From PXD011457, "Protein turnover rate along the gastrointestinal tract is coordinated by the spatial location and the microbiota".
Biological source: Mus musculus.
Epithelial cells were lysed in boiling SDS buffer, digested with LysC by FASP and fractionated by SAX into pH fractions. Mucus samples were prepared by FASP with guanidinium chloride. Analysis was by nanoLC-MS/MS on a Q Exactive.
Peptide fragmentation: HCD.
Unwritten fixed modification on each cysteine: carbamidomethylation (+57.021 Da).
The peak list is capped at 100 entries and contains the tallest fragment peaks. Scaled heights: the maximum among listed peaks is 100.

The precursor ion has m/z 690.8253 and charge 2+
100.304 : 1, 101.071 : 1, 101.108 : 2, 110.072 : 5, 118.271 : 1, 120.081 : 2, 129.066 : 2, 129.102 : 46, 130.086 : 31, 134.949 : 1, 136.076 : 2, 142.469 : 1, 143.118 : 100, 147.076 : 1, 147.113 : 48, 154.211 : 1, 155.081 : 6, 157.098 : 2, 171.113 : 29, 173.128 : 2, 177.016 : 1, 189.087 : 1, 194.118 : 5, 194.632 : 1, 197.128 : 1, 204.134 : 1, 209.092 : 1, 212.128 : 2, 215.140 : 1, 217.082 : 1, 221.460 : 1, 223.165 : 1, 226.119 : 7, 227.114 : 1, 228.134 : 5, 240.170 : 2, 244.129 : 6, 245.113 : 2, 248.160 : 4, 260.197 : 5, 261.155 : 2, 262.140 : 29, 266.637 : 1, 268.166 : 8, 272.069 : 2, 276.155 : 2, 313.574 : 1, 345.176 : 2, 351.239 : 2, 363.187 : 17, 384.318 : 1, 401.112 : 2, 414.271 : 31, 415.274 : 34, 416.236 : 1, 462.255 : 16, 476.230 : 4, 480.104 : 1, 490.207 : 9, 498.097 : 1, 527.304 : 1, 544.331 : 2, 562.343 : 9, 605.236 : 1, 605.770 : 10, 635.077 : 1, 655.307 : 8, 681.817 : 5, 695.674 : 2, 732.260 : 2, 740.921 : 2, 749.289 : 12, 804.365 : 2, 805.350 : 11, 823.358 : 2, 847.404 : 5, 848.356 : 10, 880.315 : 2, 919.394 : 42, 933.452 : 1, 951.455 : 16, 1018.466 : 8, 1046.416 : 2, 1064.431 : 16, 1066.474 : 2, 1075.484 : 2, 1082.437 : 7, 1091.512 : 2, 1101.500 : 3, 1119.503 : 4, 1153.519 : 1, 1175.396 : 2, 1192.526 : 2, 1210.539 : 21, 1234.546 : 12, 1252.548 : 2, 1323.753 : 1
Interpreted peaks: 147.11 y1, 262.14 y2, 363.19 y3, 462.26 y4, 951.46 y8, 476.23 y8 2+, 1066.47 y9, 1153.52 y10, 1210.54 y11, 605.77 y11 2+, 655.31 y12 2+, 171.11 b2, 228.13 b3, 804.37 b8, 919.39 b9, 1018.47 b10, 1119.50 b11, 1234.55 b12, 129.10 y1-H2O, 130.09 y1-NH3, 244.13 y2-H2O, 245.11 y2-NH3, 345.18 y3-H2O, 847.40 y7-NH3, 933.45 y8-H2O, 1192.53 y11-H2O, 1101.50 b11-H2O, 143.12 a2, 1091.51 a11, 681.82 parent-H2O 2+, 157.10 int(VG), 189.09 int(TD-CO), 217.08 int(TD), 490.21 int(N(+0.98)SRM), 101.11 immonium K
Match: AVGSN(+0.98)SRMDVTDK
Confidence in the match: very high, 99%
Mods: deamidation on N5; Mass error: +0.7 ppm; Intensity explained: 67%; Backbone bonds with an ion: 10 of 12; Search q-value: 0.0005; From protein: Protein-glutamine gamma-glutamyltransferase E (Tgm3, Q08189); Location: 427-439; Taxon: Mus musculus; Neutral mass: 1379.636 Da